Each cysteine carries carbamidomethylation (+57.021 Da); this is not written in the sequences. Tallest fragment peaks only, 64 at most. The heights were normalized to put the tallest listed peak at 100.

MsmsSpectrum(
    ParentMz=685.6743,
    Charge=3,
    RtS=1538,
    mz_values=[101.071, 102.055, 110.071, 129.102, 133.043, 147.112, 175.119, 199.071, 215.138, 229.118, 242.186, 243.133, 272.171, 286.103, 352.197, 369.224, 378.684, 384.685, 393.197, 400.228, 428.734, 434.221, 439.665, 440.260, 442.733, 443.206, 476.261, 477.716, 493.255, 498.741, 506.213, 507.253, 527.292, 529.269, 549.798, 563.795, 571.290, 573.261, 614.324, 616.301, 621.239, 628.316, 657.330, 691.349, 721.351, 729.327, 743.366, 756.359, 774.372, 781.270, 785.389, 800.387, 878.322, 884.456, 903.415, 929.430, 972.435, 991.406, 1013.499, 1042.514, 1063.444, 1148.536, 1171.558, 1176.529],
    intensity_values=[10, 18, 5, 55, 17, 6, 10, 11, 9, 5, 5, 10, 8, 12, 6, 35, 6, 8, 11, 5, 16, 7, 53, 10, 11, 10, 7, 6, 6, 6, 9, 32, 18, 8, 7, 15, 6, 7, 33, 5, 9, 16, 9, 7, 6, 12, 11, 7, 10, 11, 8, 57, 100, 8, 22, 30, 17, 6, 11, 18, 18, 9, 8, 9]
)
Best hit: KRDQEQVELEGESSAPPR (confidence 99%)
Chemical formula: C84H139N27O33
Theoretical neutral mass: 2054.0029 Da
Mass error: -0.9 ppm
Explained intensity: 48%
Source protein: DET1- and DDB1-associated protein 1 (DDA1, Q9BW61)
Location: 71-88
Protein's organism: Homo sapiens
Measured neutral mass: 2054.001 Da
Order not shown by the fragments: K1-D3, Q4-E5
Identified fragments: [(101.071, "Q immonium"), (102.055, "E immonium"), (175.119, "y(1)+"), (215.138, "internal EL-CO"), (229.118, "internal VE"), (243.133, "internal EL"), (272.171, "y(2)+"), (352.197, "y(3)-NH3+"), (369.224, "y(3)+"), (384.685, "b(6)-NH3++"), (393.197, "b(6)++"), (400.228, "b(3)+"), (434.221, "b(7)-NH3++"), (440.260, "y(4)+"), (442.733, "b(7)++"), (498.741, "b(8)-NH3++"), (507.253, "b(8)++"), (527.292, "y(5)+"), (563.795, "b(9)++"), (614.324, "y(6)+"), (628.316, "b(10)++"), (657.330, "b(5)+"), (721.351, "b(12)++"), (743.366, "y(7)+"), (785.389, "b(6)+"), (800.387, "y(8)+"), (884.456, "b(7)+"), (929.430, "y(9)+"), (1013.499, "b(8)+"), (1042.514, "y(10)+"), (1171.558, "y(11)+")]

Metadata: Derived from Homo sapiens. Sample conditions: method: strong cation exchange fractionation; extract: strong cation exchange peptide fraction; fraction: SCX fraction 5. Digestion enzyme: trypsin. How were the ions fragmented? By HCD.